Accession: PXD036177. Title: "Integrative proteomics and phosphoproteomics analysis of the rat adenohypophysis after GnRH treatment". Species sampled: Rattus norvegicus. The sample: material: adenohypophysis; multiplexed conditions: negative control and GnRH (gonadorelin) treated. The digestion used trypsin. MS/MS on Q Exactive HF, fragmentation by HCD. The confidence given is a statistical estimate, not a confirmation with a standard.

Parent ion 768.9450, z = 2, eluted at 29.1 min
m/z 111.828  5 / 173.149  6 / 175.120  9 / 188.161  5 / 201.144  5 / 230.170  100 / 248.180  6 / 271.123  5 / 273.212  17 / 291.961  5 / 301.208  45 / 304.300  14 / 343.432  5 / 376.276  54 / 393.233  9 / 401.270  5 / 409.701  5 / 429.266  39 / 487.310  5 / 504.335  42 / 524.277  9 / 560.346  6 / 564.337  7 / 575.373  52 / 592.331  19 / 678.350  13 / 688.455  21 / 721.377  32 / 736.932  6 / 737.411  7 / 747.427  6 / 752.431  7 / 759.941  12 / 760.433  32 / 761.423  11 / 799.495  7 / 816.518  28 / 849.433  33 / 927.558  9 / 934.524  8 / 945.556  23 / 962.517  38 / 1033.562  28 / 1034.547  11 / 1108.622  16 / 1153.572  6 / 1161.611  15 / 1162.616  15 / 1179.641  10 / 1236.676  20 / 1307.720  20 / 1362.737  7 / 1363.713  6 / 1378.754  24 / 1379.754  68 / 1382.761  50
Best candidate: (tmt)-AQYEQLAQK(tmt) (prob. 99%)
Modified residues: a TMT 6/10/11-plex tag on the N-terminus and a TMT 6/10/11-plex tag on K9 | Molecular formula: C63[13C]8H115N15[15N]2O20 | Calculated mass: 1535.8713 Da | Share of listed intensity explained: 68% | Cleavages seen: 8 of 8 | Protein's organism: Rattus norvegicus | Observed mass: 1535.875 Da
Assignments:
m/z 111.828  5 "unassigned" / 173.149  6 "unassigned" / 175.120  9 "unassigned" / 188.161  5 "unassigned" / 201.144  5 "unassigned" / 230.170  100 "intact tag" / 248.180  6 "unassigned" / 271.123  5 "unassigned" / 273.212  17 "a1" / 291.961  5 "unassigned" / 301.208  45 "b1" / 304.300  14 "unassigned" / 343.432  5 "unassigned" / 376.276  54 "y1" / 393.233  9 "unassigned" / 401.270  5 "a2" / 409.701  5 "unassigned" / 429.266  39 "b2" / 487.310  5 "y2-NH3" / 504.335  42 "y2" / 524.277  9 "unassigned" / 560.346  6 "unassigned" / 564.337  7 "a3" / 575.373  52 "y3" / 592.331  19 "b3" / 678.350  13 "unassigned" / 688.455  21 "y4" / 721.377  32 "b4" / 736.932  6 "unassigned" / 737.411  7 "unassigned" / 747.427  6 "unassigned" / 752.431  7 "unassigned" / 759.941  12 "prec-H2O++" / 760.433  32 "prec-NH3++" / 761.423  11 "unassigned" / 799.495  7 "y5-NH3" / 816.518  28 "y5" / 849.433  33 "b5" / 927.558  9 "y6-H2O" / 934.524  8 "a6" / 945.556  23 "y6" / 962.517  38 "b6" / 1033.562  28 "b7" / 1034.547  11 "unassigned" / 1108.622  16 "y7" / 1153.572  6 "unassigned" / 1161.611  15 "b8" / 1162.616  15 "b8 isotope" / 1179.641  10 "unassigned" / 1236.676  20 "y8" / 1307.720  20 "unassigned" / 1362.737  7 "unassigned" / 1363.713  6 "unassigned" / 1378.754  24 "unassigned" / 1379.754  68 "unassigned" / 1382.761  50 "unassigned"